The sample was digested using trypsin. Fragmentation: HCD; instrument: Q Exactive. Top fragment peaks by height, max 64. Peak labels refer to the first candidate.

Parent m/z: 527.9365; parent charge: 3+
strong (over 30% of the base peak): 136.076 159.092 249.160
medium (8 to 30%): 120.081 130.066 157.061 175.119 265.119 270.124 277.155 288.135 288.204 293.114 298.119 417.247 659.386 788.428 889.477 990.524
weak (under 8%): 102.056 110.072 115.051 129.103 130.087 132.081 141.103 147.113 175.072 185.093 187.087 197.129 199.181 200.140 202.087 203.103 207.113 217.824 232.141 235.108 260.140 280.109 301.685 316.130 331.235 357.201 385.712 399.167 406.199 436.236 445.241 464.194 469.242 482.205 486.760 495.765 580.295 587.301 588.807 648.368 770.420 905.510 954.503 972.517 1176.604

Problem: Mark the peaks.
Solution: y1 175.119, y2 288.204, y3 417.247, y4 659.386, y5 788.428, y6 889.477, y6^2 445.241, y7 990.524, y7^2 495.765, y8 1176.604, y8^2 588.807, b2 277.155, b3 406.199, y5-18 770.420, y5-18^2 385.712, y6-18^2 436.236, y7-18 972.517, y7-18^2 486.760, y8-17^2 580.295, a2 249.160, int(TT-18) 185.093, int(TT) 203.103, int(WT-28) 260.140, int(YE-28) 265.119, int(WT-18) 270.124, int(WT) 288.135, int(YE) 293.114, int(EW-18) 298.119, int(EW) 316.130, immonium E 102.056, immonium Y 136.076, immonium W 159.092

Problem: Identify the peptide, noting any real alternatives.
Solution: LYEWTTEK[+114.0429]ELR
Estimated probability: 99%

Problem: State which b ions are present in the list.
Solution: b2 and b3.

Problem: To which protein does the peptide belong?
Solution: DNA damage-binding protein 1 (DDB1, Q16531), residues 890 to 900.